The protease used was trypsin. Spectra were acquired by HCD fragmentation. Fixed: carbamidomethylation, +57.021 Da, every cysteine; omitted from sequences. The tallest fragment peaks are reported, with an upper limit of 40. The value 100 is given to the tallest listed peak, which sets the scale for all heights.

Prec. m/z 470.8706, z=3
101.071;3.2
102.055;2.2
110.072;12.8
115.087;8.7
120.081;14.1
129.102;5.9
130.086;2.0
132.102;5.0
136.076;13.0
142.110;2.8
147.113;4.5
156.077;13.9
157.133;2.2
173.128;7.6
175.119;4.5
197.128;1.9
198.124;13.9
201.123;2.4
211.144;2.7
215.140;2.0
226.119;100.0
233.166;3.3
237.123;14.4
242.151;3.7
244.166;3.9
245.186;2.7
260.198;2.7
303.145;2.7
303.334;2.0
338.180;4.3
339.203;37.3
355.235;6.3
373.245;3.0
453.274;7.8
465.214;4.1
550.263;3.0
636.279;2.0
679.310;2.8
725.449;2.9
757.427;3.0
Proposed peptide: TYCGHGVGEFFH, 60%; something unlisted, 40%
Neutral mass: 1409.590 Da
Annotation:
a2	237.123
Imm-F	120.081
y1	156.077
Imm-Y	136.076
Imm-H	110.072
y8^2+	465.214
y2	303.145
Imm-E	102.055
y5	636.279